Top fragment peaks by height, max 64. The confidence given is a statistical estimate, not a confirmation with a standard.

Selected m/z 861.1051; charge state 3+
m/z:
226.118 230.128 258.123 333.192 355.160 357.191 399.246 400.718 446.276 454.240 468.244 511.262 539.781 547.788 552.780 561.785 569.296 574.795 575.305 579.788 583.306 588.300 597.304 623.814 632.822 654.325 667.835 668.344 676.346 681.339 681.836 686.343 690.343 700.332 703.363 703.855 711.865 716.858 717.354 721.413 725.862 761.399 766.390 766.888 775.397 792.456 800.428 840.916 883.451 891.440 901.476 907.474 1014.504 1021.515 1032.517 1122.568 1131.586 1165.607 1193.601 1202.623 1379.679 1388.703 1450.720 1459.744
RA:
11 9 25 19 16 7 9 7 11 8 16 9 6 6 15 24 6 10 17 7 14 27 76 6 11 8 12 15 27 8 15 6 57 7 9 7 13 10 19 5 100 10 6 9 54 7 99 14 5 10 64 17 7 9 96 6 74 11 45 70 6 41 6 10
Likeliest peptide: KNRPPGAADNTAWAVMTPQELWK
Estimated confidence: 99%
Elemental formula: C115H177N33O33S
Calculated mass: 2580.2907 Da
Mass error: +1.1 ppm
Share of listed intensity explained: 85%
Bond coverage: 13 of 22
Observed mass: 2580.293 Da
What each peak is: 333.192 [y2]; 446.276 [y3]; 800.428 [y6]; 400.718 [y6++]; 901.476 [y7]; 1032.517 [y8]; 1131.586 [y9]; 1202.623 [y10]; 1388.703 [y11]; 1459.744 [y12]; 399.246 [b3]; 721.413 [b7]; 907.474 [b9]; 454.240 [b9++]; 1021.515 [b10]; 511.262 [b10++]; 1122.568 [b11]; 561.785 [b11++]; 1193.601 [b12]; 597.304 [b12++]; 1379.679 [b13]; 690.343 [b13++]; 1450.720 [b14]; 725.862 [b14++]; 775.397 [b15++]; 840.916 [b16++]; 891.440 [b17++]; 1014.504 [y8-H2O]; 226.118 [b2-NH3]; 552.780 [b11-H2O++]; 588.300 [b12-H2O++]; 681.339 [b13-H2O++]; 681.836 [b13-NH3++]; 716.858 [b14-H2O++]; 717.354 [b14-NH3++]; 766.390 [b15-H2O++]; 766.888 [b15-NH3++]; 1165.607 [a12]; 230.128 [internal AW-CO]; 258.123 [internal AW]; 355.160 [internal PQE]; 357.191 [internal WAV]; 468.244 [internal PQEL]; 654.325 [internal PQELW]

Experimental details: Species listed for the study: Homo sapiens and Mus musculus. For digestion, trypsin was used. Recorded on Q Exactive.